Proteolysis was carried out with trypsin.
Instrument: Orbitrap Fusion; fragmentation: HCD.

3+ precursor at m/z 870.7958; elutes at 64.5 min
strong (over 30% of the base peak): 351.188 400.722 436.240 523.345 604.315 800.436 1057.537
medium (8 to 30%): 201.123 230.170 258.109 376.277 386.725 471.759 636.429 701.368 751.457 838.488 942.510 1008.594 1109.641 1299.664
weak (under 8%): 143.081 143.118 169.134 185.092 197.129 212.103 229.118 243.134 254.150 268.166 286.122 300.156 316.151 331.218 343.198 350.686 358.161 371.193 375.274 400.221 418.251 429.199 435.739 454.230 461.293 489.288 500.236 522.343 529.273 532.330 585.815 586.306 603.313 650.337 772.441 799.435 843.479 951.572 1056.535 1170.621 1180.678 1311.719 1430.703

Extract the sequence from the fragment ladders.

Precursor: m/z 870.7958; charge: 3+; neutral mass: 2609.366 Da.

y series, C-terminal residue first, counted from water plus a proton (19.018):
y1 376.277: +357.259 = K(+229.16)
y2 523.345: +147.068 = F
y3 636.429: +113.084 = L/I
y4 751.457: +115.028 = D
y5 838.488: +87.031 = S
y6 951.572: +113.084 = L/I
y7 1008.594: +57.022 = G
y8 1109.641: +101.047 = T
y9 1180.678: +71.037 = A
y10 1311.719: +131.041 = M
Step from the last y ion to MH+: 1298.65 = a gap that this step does not resolve

b-ion series, N-terminus onward, starting at 1.007 (a proton):
b1 331.218: +330.211 = T with the terminal +229.16
b2 418.251: +87.033 = S
b3 489.288: +71.037 = A
b4 604.315: +115.027 = D
b5 701.368: +97.053 = P
b6 800.436: +99.068 = V
b8 942.510: +142.074 = maybe A + A
b9 1057.537: +115.027 = D
b10 1170.621: +113.084 = L/I
b11 1299.664: +129.043 = E
b12 1430.703: +131.039 = M

What the steps support is (+229.16)-TSADPV(142.074 Da)DLEMATGLSDLFK(+229.16); they leave the rest open. I and L are not distinguished.

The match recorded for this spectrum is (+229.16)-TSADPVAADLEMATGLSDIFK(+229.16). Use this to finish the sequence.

The gap of 142.074 is AA, calculated 142.074.
Whole peptide: calculated 2609.366 Da, measured 2609.366.

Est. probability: 0.99
What each peak is: 604.315 is b4, 1057.537 is b9, 800.436 is b6, 523.345 is y2, 376.277 is y1, 838.488 is y5, 701.368 is b5, 636.429 is y3, 230.170 is intact tag, 258.109 is int(AAD), 1008.594 is y7, 751.457 is y4, 942.510 is b8, 201.123 is int(LS), 1109.641 is y8, 1299.664 is b11, 772.441 is a6, 454.230 is int(PVAAD), 489.288 is b3, 951.572 is y6, 243.134 is int(LE), 1170.621 is b10, 1180.678 is y9, 358.161 is int(DLE), 169.134 is int(PV-CO), 229.118 is int(DL), 418.251 is b2, 331.218 is b1, 268.166 is int(PVA), 429.199 is int(ADLE), 143.081 is int(AA), 586.306 is b4-H2O, 1311.719 is y10, 300.156 is int(ADL), 461.293 is a3, 343.198 is int(ATGL), 316.151 is int(LSD), 197.129 is int(PV), 1430.703 is b12, 371.193 is int(AADL)